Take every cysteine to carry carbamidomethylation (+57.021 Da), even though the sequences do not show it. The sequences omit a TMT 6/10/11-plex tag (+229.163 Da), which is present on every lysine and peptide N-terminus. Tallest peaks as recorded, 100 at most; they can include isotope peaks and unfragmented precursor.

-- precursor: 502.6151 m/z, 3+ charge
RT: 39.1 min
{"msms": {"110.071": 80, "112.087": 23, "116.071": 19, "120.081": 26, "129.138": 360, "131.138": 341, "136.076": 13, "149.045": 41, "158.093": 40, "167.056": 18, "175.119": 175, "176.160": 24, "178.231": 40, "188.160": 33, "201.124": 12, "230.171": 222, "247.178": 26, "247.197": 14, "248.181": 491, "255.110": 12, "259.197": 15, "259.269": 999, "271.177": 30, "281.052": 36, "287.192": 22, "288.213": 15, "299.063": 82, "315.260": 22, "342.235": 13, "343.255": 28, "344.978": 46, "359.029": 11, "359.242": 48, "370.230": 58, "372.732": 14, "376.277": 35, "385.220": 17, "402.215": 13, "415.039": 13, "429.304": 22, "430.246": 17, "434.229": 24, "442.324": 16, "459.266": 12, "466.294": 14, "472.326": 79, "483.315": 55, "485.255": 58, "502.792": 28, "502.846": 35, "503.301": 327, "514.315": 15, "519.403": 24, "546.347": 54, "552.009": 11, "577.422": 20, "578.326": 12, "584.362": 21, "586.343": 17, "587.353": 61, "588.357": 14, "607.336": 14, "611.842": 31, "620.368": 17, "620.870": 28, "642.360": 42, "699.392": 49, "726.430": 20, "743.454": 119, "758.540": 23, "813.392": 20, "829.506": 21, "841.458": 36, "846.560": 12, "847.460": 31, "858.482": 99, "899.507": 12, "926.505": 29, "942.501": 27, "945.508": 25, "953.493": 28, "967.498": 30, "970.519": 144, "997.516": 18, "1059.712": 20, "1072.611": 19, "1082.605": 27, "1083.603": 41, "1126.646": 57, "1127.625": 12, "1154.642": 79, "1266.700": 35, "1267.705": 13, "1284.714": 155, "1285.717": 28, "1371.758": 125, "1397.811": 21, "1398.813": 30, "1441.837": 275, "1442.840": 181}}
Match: GM(ox)LTDRDIALR
P(correct): 0.99
PTMs: oxidation on M2
Precursor mass error: +0.0 ppm
Intensity explained: 34%
Bond coverage: 8 of 10
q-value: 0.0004
Source protein: CBS domain-containing protein YhcV (yhcV, P54606)
Species: Bacillus subtilis
Measured neutral mass: 1504.823 Da
Order not shown by the fragments: L3-T4, A9-L10
What each peak is:
immonium R-NH3	112.087
reporter ion	129.138
reporter ion	131.138
y1-NH3	158.093
y1	175.119
cleaved tag	230.171
a1	259.197
y2-NH3	271.177
b1	287.192
y3	359.242
b2-CH4SO	370.230
b2	434.229
y4	472.326
b3-CH4SO	483.315
b4-CH4SO	584.362
y5	587.353
y5 iso1	588.357
b5-CH4SO	699.392
y6-NH3	726.430
y6	743.454
y7-NH3	841.458
y7	858.482
y8-NH3	942.501
b7-CH4SO	970.519
y9	1072.611
b8-CH4SO	1083.603
b9-CH4SO	1154.642

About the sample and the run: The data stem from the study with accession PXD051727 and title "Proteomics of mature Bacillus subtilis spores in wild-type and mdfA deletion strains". Sample species: Bacillus subtilis PY79. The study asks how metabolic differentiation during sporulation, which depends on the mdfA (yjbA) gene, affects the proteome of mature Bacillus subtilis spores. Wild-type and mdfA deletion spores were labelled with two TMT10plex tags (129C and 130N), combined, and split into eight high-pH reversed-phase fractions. Sample details: strain: PY79; material: mature spores; extract: high pH reversed-phase peptide fraction; fraction: 8. Proteins were cut into peptides with trypsin. MS/MS acquired on Orbitrap Fusion.